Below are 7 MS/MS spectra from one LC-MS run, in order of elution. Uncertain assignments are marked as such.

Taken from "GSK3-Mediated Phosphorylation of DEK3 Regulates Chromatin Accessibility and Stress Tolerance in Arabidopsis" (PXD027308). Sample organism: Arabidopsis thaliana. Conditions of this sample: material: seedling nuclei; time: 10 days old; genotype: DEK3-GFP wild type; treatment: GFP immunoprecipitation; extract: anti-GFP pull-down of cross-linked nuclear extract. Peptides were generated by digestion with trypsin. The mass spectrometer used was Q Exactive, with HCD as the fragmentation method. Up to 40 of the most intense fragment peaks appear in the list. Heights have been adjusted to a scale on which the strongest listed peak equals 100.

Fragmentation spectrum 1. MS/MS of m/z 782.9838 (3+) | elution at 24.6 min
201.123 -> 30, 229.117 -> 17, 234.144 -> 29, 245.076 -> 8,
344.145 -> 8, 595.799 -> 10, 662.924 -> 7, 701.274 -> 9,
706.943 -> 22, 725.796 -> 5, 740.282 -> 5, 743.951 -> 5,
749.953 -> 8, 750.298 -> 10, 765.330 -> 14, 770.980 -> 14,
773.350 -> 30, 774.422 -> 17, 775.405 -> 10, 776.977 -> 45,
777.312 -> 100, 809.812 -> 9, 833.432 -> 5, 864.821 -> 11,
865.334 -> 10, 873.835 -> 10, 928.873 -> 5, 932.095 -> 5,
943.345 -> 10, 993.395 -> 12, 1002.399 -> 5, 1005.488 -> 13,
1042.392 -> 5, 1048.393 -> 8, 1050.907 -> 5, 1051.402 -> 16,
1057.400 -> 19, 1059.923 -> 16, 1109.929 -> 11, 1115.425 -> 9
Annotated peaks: y2+ +SK 234.14 | y7+ 833.43 | y15++ 873.84 | y17++ +EK 1002.40 | y18+++ +D 706.94 | y19+++ +E 749.95 | b2+ +VE 229.12 | b3+ +D 344.15 | b16++ 943.35 | b18++ +VE 1057.40 | y15-H2O++ 864.82 | y16-H2O++ 928.87 | y17-H2O++ 993.40 | y18-H2O++ 1050.91 | y18-NH3++ 1051.40 | y19-H2O++ 1115.43 | b18-H2O++ 1048.39 | a2+ 201.12 | parent-H2O+++ 776.98 | parent-NH3+++ 777.31 | int(ED) 245.08
Candidates, best first:
  VEDEKEGSEDENDNEKVESK and a calcium ion in place of two protons (+37.947 Da), position not fixed by the fragments, 40%
  something else, 60%

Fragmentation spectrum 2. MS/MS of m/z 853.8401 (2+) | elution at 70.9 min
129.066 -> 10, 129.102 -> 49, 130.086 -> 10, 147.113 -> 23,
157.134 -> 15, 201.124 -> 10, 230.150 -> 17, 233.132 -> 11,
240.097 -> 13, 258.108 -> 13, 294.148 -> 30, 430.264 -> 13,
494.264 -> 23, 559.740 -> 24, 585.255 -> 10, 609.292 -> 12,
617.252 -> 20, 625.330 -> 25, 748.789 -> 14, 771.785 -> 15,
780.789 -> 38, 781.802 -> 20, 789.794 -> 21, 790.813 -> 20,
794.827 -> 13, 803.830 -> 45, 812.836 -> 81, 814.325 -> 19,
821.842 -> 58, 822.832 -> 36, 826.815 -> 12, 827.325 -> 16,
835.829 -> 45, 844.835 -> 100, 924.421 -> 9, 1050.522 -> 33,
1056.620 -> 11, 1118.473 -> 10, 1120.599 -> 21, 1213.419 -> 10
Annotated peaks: no ion series assigned
Candidates, best first: unidentified

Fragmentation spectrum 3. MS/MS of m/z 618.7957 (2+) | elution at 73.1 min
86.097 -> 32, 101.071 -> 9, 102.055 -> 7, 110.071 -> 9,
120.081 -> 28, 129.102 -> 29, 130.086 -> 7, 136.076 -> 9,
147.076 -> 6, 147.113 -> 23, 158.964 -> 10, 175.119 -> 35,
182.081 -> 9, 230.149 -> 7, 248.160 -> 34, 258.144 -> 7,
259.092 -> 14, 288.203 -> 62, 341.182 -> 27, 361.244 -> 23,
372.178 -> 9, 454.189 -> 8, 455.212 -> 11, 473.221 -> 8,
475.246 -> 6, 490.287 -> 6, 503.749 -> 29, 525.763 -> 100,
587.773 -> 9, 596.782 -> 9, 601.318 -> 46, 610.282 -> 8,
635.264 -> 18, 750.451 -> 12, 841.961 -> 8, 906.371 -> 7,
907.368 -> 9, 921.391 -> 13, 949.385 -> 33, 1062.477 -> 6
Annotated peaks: no ion series assigned
Candidates, best first: no confident match

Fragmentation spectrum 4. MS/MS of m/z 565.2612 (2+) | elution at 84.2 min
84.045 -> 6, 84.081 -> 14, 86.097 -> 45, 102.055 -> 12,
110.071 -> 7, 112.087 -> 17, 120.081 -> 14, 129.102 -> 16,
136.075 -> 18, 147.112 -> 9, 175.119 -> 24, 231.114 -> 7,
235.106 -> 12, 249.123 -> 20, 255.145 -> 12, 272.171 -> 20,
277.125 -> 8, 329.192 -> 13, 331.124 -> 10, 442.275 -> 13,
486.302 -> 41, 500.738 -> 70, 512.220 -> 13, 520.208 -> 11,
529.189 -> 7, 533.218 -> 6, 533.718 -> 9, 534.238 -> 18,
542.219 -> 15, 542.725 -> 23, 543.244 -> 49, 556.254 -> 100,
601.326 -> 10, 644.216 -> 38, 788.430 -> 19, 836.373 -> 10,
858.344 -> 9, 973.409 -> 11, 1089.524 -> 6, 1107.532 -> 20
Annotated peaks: y1+ +R 175.12 | y2+ +P 272.17 | y4+ +LT 486.30 | y5+ +D 601.33 | y8++ +FTE[Cation:Na] 500.74 | b4+ 529.19 | b5+ +D 644.22 | b7+ +LT 858.34 | y2-NH3+ 255.15 | y7-NH3+ 836.37 | a1+ 102.06 | a2+ 249.12 | parent-H2O++ 556.25 | immonium E-H2O 84.05 | immonium L/I 86.10 | immonium R-NH3 112.09 | immonium F 120.08
Candidates, best first:
  EFTEDLTPR and a sodium ion in place of a proton (+21.982 Da), position not fixed by the fragments, 90%

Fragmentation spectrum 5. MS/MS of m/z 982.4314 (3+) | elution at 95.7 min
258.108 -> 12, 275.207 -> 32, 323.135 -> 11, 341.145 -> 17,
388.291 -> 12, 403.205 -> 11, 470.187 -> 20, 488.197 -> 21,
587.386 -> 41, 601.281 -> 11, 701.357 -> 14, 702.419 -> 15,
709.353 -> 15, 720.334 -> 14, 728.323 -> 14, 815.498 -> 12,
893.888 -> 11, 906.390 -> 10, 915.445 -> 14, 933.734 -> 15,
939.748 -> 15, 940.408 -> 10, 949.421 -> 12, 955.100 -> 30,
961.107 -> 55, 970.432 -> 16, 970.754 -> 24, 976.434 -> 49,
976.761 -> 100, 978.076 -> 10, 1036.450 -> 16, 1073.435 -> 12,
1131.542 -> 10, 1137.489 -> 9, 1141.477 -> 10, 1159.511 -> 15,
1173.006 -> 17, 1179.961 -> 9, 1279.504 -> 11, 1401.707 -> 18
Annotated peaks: y2+ +KK 275.21 | y3+ +I 388.29 | y5+ +AQ 587.39 | y6+ +D 702.42 | y7+ +I 815.50 | y12+ 1401.71 | y12++ 701.36 | y15++ +M[Oxidation]AE[Cation:K] 893.89 | y18++ +DED 1073.44 | y19++ +K 1137.49 | y20++ +A 1173.01 | b4+ 488.20 | b5+ +L 601.28 | b8+ +AKD 915.45 | b10+ +ED 1159.51 | b20++ 1179.96 | b22++ +AQ 1279.50 | b3-H2O+ 341.15 | b4-H2O+ 470.19 | parent-H2O+++ 976.43 | parent-NH3+++ 976.76 | int(QE) 258.11
Candidates, best first:
  ETQELAKDEDM[Oxidation]AEPDNMEIDAQIKK + a potassium ion in place of a proton (+37.956 Da) (site open), 85%
  something else, 15%

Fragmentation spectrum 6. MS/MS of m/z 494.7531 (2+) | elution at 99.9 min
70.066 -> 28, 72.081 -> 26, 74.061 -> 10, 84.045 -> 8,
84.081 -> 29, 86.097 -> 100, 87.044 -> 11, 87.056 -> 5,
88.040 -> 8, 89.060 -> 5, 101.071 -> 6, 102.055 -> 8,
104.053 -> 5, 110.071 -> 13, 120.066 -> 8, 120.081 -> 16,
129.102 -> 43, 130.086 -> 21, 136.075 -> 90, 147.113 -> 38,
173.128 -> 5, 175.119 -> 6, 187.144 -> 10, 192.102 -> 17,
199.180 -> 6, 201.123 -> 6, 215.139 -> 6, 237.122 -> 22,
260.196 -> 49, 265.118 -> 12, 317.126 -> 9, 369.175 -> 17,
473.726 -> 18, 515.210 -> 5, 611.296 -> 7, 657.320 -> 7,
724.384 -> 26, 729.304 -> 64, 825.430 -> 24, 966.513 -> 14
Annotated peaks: y1+ +K 147.11 | y2+ +L 260.20 | y5+ +D[Cation:Na]VD 611.30 | y6+ +L 724.38 | y7+ +T 825.43 | b2+ +YT 265.12 | b4+ +LD[Cation:Na] 515.21 | b6+ +VD 729.30 | y1-H2O+ 129.10 | y1-NH3+ 130.09 | a2+ 237.12 | int(TL-CO) 187.14 | int(TL) 215.14 | immonium V 72.08 | immonium T 74.06 | immonium K-NH3 84.08 | immonium L/I 86.10 | immonium D 88.04 | immonium Y 136.08
Candidates, best first:
  YTLDVDLK with a sodium ion in place of a proton (+21.982 Da) (unlocalised), 90%

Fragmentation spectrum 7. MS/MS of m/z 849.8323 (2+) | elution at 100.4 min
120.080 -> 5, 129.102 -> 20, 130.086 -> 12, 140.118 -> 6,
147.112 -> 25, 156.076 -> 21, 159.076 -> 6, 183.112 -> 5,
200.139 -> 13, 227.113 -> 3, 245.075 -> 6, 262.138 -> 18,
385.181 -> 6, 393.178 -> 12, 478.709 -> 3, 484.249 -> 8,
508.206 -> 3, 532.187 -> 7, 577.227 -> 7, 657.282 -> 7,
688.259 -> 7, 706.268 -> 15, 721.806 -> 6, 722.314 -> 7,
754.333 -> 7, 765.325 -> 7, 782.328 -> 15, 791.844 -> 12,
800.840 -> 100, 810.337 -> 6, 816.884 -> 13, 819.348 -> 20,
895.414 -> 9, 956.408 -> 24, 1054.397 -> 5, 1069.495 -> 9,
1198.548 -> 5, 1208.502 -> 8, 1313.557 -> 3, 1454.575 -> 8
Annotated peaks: y1+ +K 147.11 | y2+ +D 262.14 | y3+ +M 393.18 | y4+ +D 508.21 | y8+ 1054.40 | y11++ +DEL 706.27 | b2+ +AS 159.08 | b5+ +EDE 532.19 | b7+ +LH 782.33 | b8+ +L 895.41 | y1-H2O+ 129.10 | y1-NH3+ 130.09 | y5-H3PO4+ 577.23 | y7-H3PO4+ 819.35 | y8-H3PO4+ 956.41 | y8-H3PO4++ 478.71 | y9-H3PO4+ 1069.50 | y10-H3PO4+ 1198.55 | y11-H3PO4+ 1313.56 | y11-H3PO4++ 657.28 | y12-H3PO4++ 721.81 | y13-H3PO4++ 765.33 | b11-H3PO4+ 1208.50 | b13-H3PO4+ 1454.58 | a7+ 754.33 | parent-H3PO4++ 800.84 | int(ED) 245.08 | y12-H3PO4++ iso1 722.31
Candidates, best first:
  ASEDELHLES[Phospho]DMDK, 98%
Modifications: phosphorylation on S10
Backbone bonds with an ion: 10 of 13